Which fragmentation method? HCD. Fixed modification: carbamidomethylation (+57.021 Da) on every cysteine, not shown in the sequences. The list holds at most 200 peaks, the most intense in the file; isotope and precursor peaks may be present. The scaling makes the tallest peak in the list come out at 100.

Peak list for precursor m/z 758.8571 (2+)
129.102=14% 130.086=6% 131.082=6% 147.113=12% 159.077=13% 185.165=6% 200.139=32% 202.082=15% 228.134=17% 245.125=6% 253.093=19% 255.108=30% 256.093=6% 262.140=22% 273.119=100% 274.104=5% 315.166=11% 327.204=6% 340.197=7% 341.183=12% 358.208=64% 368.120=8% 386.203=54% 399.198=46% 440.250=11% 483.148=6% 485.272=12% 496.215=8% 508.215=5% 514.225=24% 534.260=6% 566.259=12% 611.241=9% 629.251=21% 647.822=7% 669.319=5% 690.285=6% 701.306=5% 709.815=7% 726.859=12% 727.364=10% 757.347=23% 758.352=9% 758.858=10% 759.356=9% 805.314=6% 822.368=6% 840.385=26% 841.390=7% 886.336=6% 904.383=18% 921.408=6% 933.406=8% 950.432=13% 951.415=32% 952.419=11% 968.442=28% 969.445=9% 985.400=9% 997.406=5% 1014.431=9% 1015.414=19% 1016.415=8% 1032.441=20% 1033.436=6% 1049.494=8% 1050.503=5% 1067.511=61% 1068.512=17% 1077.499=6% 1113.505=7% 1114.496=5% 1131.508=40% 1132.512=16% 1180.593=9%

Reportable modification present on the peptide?
Yes, report oxidation on M7.

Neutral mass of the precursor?
Multiplying (m/z − 1.00728) by 2 gives a neutral mass of 1515.700 Da.

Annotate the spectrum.
y1+ +K (147.11), y2+ +D (262.14), y3+ +H (399.20), y4+ +D (514.23), y5+ +D (629.25), y7+ +M[Oxidation]K (904.38), y8+ +Q (1032.44), y9+ +V (1131.51), y9++ (566.26), b2+ +AS (159.08), b3+ +N (273.12), b4+ +I (386.20), b5+ +V (485.27), y1-H2O+ (129.10), y1-NH3+ (130.09), y4-H2O+ (496.22), y5-H2O+ (611.24), y7-CH4SO+ (840.39), y8-CH4SO+ (968.44), y8-H2O+ (1014.43), y8-NH3+ (1015.41), y8-NH3++ (508.22), y9-CH4SO+ (1067.51), y9-H2O+ (1113.51), y9-CH4SO++ (534.26), y10-CH4SO+ (1180.59), b3-H2O+ (255.11), b3-NH3+ (256.09), a2+ (131.08), a3+ (245.13), a4+ (358.21), precursor-CH4SO++ (726.86), precursor++ (758.86), NI-CO internal (200.14), SN internal (202.08), NI internal (228.13), DH internal (253.09), SNI internal (315.17), NIV internal (327.20), DDH internal (368.12), DDHD internal (483.15), precursor-CH4SO++ iso1 (727.36), precursor++ iso1 (759.36), y7-CH4SO+ iso1 (841.39), y8-CH4SO+ iso1 (969.45), y8-NH3+ iso1 (1016.42), y8+ iso1 (1033.44), y9-CH4SO+ iso1 (1068.51), y9+ iso1 (1132.51)

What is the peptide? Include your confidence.
1. ASNIVQM[Oxidation]KDDHDK - secure

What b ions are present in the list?
b2, b3, b4 and b5.

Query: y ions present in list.
y1, y2, y3, y4, y5, y7, y8 and y9.

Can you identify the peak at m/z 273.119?
It is b3+ at m/z 273.119: the first 3 residues (ASN), charge 1+.

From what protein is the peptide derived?
Proteasome subunit beta type-2 (PSMB2, P49721), residues 22 to 34.